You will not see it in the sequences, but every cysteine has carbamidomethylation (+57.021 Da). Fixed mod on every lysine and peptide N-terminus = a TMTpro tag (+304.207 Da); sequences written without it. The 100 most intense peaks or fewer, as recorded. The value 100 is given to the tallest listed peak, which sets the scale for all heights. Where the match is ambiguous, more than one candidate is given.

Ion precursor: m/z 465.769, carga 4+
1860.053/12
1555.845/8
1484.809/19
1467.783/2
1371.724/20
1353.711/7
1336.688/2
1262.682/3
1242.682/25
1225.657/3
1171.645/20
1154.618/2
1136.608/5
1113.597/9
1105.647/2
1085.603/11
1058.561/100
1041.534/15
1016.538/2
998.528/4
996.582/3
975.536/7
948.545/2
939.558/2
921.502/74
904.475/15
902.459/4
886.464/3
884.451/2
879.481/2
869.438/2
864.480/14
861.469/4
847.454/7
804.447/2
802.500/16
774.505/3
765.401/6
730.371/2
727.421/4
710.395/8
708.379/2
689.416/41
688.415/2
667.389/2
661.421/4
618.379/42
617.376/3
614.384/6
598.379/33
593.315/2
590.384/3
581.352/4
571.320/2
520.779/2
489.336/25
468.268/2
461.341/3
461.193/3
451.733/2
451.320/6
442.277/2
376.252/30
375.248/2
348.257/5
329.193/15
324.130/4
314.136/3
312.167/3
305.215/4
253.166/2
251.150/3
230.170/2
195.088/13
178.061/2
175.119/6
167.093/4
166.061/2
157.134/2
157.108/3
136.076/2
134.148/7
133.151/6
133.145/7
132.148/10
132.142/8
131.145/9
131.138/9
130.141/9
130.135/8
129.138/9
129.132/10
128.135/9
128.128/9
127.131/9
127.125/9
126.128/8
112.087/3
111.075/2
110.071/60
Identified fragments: 175.119 [y1] | 329.193 [y3] | 598.379 [y5] | 727.421 [y6] | 864.480 [y7] | 921.502 [y8] | 1058.561 [y9] | 1171.645 [y10] | 1242.682 [y11] | 1371.724 [y12] | 1484.809 [y13] | 376.252 [b1] | 489.336 [b2] | 618.379 [b3] | 689.416 [b4] | 802.500 [b5] | 939.558 [b6] | 996.582 [b7] | 1262.682 [b9] | 157.108 [y1-H2O] | 312.167 [y3-NH3] | 468.268 [y4-NH3] | 581.352 [y5-NH3] | 710.395 [y6-NH3] | 847.454 [y7-NH3] | 904.475 [y8-NH3] | 1041.534 [y9-NH3] | 520.779 [y9-H2O^2] | 1154.618 [y10-NH3] | 1225.657 [y11-NH3] | 1353.711 [y12-H2O] | 1467.783 [y13-NH3] | 348.257 [a1] | 461.341 [a2] | 590.384 [a3] | 661.421 [a4] | 774.505 [a5] | 1860.053 [precursor] | 167.093 [internal-HG-CO] | 195.088 [internal-HG] | 251.150 [internal-LH] | 324.130 [internal-GHE] | 461.193 [internal-HGHE] | 110.071 [H immonium] | 112.087 [R-NH3 immonium] | 305.215 [cleaved tag] | 126.128 [tag reporter] | 127.125 [tag reporter] | 127.131 [tag reporter] | 128.128 [tag reporter] | 128.135 [tag reporter] | 129.132 [tag reporter] | 129.138 [tag reporter] | 130.135 [tag reporter] | 130.141 [tag reporter] | 131.138 [tag reporter] | 131.145 [tag reporter] | 132.142 [tag reporter] | 132.148 [tag reporter] | 133.145 [tag reporter] | 133.151 [tag reporter] | 134.148 [tag reporter] | 111.075 [H immonium isotope]
ID: AIEALHGHELRPGR, very high
Chemical formula: C75[13C]7H135N25[15N]2O22; Calculated monoisotopic mass: 1859.0451 Da; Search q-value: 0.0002; Species: Rattus norvegicus; Observed mass: 1859.047 Da; Order not shown by the fragments: L10-R11, P12-G13

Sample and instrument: This one is from Rattus norvegicus. Protein cleavage by trypsin. Analysis was carried out on Q Exactive HF.